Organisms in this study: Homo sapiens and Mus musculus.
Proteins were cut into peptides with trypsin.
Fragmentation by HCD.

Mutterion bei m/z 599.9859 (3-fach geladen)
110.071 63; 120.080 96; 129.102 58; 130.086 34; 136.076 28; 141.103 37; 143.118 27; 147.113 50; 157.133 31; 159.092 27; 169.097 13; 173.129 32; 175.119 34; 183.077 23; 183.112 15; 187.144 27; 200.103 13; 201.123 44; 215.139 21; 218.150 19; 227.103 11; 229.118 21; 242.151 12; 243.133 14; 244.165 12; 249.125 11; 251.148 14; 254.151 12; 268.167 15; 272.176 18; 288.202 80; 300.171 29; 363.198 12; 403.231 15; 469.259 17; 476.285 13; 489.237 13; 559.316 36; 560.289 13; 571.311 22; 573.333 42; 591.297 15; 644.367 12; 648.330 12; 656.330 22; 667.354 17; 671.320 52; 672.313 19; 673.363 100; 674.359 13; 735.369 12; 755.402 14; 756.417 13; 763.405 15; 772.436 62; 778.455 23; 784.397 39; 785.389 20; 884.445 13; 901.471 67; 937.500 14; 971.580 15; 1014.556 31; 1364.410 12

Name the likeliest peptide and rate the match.
LWAGDQILEVNGVDLR, 99%

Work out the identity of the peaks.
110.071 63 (none); 120.080 96 (none); 129.102 58 (none); 130.086 34 (none); 136.076 28 (none); 141.103 37 (none); 143.118 27 (none); 147.113 50 (none); 157.133 31 (none); 159.092 27 (imm(W)); 169.097 13 (none); 173.129 32 (none); 175.119 34 (y1); 183.077 23 (none); 183.112 15 (none); 187.144 27 (none); 200.103 13 (none); 201.123 44 (none); 215.139 21 (none); 218.150 19 (none); 227.103 11 (none); 229.118 21 (none); 242.151 12 (none); 243.133 14 (none); 244.165 12 (none); 249.125 11 (none); 251.148 14 (none); 254.151 12 (none); 268.167 15 (none); 272.176 18 (a2); 288.202 80 (y2); 300.171 29 (b2); 363.198 12 (none); 403.231 15 (y3); 469.259 17 (none); 476.285 13 (none); 489.237 13 (none); 559.316 36 (y5); 560.289 13 (none); 571.311 22 (none); 573.333 42 (none); 591.297 15 (none); 644.367 12 (none); 648.330 12 (none); 656.330 22 (y6-NH3); 667.354 17 (none); 671.320 52 (b6); 672.313 19 (none); 673.363 100 (y6); 674.359 13 (none); 735.369 12 (none); 755.402 14 (y7-NH3); 756.417 13 (none); 763.405 15 (none); 772.436 62 (y7); 778.455 23 (none); 784.397 39 (b7); 785.389 20 (none); 884.445 13 (y8-NH3); 901.471 67 (y8); 937.500 14 (none); 971.580 15 (none); 1014.556 31 (y9); 1364.410 12 (none)